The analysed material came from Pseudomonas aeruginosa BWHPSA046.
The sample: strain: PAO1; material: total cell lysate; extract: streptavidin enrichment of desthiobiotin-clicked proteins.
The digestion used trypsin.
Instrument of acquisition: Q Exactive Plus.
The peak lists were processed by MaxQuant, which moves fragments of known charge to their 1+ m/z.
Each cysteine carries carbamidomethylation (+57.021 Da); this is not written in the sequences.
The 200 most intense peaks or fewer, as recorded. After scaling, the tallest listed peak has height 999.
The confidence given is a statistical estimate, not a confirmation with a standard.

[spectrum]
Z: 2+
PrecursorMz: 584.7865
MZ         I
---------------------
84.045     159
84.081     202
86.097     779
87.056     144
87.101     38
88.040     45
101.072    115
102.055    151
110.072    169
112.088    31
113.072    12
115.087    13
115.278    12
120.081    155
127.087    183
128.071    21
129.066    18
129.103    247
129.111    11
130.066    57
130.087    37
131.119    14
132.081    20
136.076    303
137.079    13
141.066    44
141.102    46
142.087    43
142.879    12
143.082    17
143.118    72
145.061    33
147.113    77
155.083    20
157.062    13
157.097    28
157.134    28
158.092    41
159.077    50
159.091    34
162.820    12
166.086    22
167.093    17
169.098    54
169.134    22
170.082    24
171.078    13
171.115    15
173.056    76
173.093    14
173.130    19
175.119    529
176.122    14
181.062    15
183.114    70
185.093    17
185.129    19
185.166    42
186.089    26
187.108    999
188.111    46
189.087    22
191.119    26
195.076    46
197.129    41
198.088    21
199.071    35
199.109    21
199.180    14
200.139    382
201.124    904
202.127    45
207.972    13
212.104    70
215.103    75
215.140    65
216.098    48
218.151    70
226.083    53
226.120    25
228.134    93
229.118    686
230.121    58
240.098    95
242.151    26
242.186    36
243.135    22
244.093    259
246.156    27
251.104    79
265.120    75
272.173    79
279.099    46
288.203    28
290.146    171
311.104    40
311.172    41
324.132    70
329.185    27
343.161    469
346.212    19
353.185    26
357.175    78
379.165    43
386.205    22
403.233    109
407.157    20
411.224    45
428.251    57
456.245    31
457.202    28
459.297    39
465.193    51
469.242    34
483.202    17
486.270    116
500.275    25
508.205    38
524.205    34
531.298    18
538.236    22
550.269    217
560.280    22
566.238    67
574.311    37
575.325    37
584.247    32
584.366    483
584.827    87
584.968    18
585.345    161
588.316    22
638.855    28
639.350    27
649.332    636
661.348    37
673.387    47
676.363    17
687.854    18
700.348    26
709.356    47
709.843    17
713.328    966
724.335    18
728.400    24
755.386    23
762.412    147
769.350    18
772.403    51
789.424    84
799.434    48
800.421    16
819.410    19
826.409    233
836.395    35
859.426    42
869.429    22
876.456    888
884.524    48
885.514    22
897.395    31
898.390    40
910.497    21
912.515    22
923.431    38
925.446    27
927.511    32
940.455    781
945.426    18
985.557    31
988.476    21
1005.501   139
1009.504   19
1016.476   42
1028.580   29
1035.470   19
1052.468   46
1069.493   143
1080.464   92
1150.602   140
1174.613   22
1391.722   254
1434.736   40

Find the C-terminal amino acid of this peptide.
The residue is arginine (R).

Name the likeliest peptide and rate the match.
  VENIYM[Oxidation]IDR (confident)

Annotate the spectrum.
E-H2O immonium 84.045 | L/I immonium 86.097 | N immonium 87.056 | L/I immonium isotope 87.101 | D immonium 88.040 | E immonium 102.055 | R-NH3 immonium 112.088 | Y immonium 136.076 | Y immonium isotope 137.079 | y1-NH3 158.092 | y1 175.119 | y1 isotope 176.122 | internal-NI-CO 200.139 | a2 201.124 | a2 isotope 202.127 | internal-EN-CO 216.098 | internal-EN-H2O 226.083 | internal-NI 228.134 | b2 229.118 | b2 isotope 230.121 | internal-EN 244.093 | y2 290.146 | internal-YM[Oxidation] 311.104 | b3 343.161 | internal-ENI 357.175 | y3-NH3 386.205 | y3 403.233 | a4 428.251 | b4 456.245 | y4-CH4SO 486.270 | internal-NIYM[Oxidation] 538.236 | y4 550.269 | y5-CH4SO 649.332 | y5 713.328 | y6-CH4SO 762.412 | y6 826.409 | y7-CH4SO 876.456 | y7-NH3 923.431 | y7 940.455 | y8-CH4SO 1005.501 | y8-NH3 1052.468 | y8 1069.493